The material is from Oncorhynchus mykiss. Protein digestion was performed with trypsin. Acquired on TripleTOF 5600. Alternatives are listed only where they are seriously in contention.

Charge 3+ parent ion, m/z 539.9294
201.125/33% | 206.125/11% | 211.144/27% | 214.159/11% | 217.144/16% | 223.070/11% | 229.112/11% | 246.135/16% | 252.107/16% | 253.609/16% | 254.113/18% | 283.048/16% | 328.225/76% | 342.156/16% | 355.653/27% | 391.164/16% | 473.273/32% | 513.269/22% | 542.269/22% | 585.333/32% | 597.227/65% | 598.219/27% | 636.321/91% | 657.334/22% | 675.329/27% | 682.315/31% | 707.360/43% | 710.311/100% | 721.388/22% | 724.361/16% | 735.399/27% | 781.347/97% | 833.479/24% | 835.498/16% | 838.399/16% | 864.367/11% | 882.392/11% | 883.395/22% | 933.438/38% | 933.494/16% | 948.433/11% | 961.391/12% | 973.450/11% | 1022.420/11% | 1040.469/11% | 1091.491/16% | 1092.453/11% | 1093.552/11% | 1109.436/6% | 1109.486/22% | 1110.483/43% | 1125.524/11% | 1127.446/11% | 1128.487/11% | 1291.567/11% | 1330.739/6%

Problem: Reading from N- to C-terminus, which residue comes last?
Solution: Valine (V).

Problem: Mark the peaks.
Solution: 328.23 [y3+]; 252.11 [b2+]; 597.23 [b5+]; 710.31 [b6+]; 355.65 [b6++]; 781.35 [b7+]; 882.39 [b8+]; 1040.47 [b10+]; 864.37 [b8-H2O+]; 1109.49 [b11-H2O+]; 1110.48 [b11-NH3+]; 682.32 [a6+]

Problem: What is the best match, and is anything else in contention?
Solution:
1. HNQC[+57.0215]GIATASSYPLV - confident, 99%